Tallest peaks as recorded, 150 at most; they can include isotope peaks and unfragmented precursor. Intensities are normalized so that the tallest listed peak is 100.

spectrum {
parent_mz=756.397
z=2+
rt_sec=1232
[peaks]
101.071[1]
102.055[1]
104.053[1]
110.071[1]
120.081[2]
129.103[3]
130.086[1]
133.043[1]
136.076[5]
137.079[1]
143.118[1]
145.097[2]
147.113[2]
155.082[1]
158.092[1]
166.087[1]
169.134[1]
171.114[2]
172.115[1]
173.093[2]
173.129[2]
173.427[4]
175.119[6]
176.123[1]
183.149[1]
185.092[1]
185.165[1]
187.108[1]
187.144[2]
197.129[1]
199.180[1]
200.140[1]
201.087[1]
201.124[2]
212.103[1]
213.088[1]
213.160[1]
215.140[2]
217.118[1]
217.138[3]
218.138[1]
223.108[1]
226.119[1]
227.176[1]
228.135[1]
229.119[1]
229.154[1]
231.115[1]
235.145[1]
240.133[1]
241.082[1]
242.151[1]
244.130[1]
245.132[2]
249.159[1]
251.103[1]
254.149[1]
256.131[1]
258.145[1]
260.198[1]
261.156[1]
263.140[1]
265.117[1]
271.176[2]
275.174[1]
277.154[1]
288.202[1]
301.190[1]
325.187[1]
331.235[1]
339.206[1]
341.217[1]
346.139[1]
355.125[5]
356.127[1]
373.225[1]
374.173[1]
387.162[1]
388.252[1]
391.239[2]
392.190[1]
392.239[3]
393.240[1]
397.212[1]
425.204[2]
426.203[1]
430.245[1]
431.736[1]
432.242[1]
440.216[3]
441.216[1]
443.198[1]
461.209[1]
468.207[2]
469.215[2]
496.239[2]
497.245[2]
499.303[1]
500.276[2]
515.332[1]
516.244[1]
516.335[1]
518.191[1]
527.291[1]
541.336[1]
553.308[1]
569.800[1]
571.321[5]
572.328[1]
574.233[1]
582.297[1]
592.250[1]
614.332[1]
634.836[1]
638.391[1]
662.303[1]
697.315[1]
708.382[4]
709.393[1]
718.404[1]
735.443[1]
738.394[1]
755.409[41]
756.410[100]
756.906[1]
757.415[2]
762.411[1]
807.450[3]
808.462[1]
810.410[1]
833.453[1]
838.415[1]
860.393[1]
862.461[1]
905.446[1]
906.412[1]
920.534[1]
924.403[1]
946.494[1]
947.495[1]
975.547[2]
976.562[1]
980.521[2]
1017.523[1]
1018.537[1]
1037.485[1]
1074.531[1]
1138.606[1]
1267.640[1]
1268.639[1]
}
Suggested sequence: MLESMIVHPTPTR [90%]
Molecular formula: C65H110N18O19S2; Matched intensity: 11%; Bonds covered: 9 of 12; Termini: one end was not made by the enzyme; Order not fixed by the main ion series: M1-L2, P9-T10, P11-T12
Annotated peaks: 102.055: Imm-E | 104.053: Imm-M | 110.071: Imm-H | 158.092: y(1)-NH3 | 175.119: y(1) | 176.123: y(1) 13C | 217.138: a(2) | 245.132: b(2) | 373.225: y(3) | 374.173: b(3) | 397.212: PTPT internal | 443.198: b(4)-H2O | 461.209: b(4) | 553.308: y(5)-H2O | 571.321: y(5) | 572.328: y(5) 13C | 574.233: b(5)-H2O | 592.250: b(5) | 708.382: y(6) | 807.450: y(7) | 920.534: y(8) | 1138.606: y(10) | 1267.640: y(11) | 1268.639: y(11) 13C

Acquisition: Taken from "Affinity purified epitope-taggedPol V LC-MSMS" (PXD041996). Organism of origin: Arabidopsis thaliana. Recorded for this sample: strain: T87 cell line; material: cultured cells; genotype: stably expressing 3xFLAG-10xHis-NRPE1 and GFP; extract: anti-FLAG affinity purified Pol V complex; medium: JPL3 medium. Protein cleavage by trypsin. Spectra were recorded on Q Exactive using HCD fragmentation.